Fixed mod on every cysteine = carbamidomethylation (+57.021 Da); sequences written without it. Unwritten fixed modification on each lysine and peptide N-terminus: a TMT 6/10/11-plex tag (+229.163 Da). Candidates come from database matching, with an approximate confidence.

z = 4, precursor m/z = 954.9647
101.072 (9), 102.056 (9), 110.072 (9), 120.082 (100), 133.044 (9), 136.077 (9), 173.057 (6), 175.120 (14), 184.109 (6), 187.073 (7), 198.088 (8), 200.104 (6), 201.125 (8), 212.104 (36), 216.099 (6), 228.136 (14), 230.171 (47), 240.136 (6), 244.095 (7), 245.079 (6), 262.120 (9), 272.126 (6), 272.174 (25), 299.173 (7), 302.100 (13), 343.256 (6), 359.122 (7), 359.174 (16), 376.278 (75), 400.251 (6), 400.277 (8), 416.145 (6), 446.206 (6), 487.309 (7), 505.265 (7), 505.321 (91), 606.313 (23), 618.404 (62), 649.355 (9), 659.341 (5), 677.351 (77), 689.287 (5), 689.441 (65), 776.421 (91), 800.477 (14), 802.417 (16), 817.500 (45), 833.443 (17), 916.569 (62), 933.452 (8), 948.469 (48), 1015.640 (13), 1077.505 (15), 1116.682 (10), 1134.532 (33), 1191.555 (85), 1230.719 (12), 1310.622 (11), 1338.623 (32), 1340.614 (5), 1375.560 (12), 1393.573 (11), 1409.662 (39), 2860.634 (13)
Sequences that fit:
#1 GMSTAVGDEGGFAPNFSSNEECLNTVVQAIEK 99%
PTMs: only the fixed ones | Matched intensity: 89% | Cleavages seen: 20 of 31 | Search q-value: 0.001 | Protein match: Enolase (eno, Q0KCE2) | Protein positions: 197-228 | Organism: Cupriavidus necator | Neutral mass: 3815.830 Da
Annotation:
- 101.072: imm(Q)
- 102.056: imm(E)
- 120.082: imm(F)
- 133.044: imm(C(cam))
- 173.057: internal-GD
- 184.109: internal-PN-28
- 187.073: internal-EG
- 198.088: internal-NT-18
- 200.104: internal-QA
- 201.125: internal-TV
- 212.104: internal-PN
- 216.099: internal-NT
- 228.136: internal-LN
- 230.171: tag ion
- 244.095: internal-NE
- 245.079: internal-DE
- 262.120: internal-NF
- 272.126: internal-VGD
- 299.173: internal-VQA
- 302.100: internal-GDE
- 359.122: internal-GDEG
- 359.174: internal-PNF
- 376.278: y1
- 400.251: y5-18^2
- 446.206: internal-PNFS
- 487.309: y2-18
- 505.265: b3
- 505.321: y2
- 606.313: b4
- 618.404: y3
- 649.355: a5
- 659.341: b5-18
- 677.351: b5
- 689.441: y4
- 776.421: b6
- 800.477: y5-17
- 817.500: y5
- 833.443: b7
- 916.569: y6
- 948.469: b8
- 1015.640: y7
- 1077.505: b9
- 1116.682: y8
- 1134.532: b10
- 1191.555: b11
- 1230.719: y9
- 1310.622: a12
- 1338.623: b12
- 1409.662: b13

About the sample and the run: Material from Cupriavidus necator H16 was analysed. The sample: strain: H16; material: cells. Proteins were subjected to digestion with trypsin. The instrument used was Q Exactive. Processing: isotope clusters collapsed and converted to charge 1; other peaks left as measured.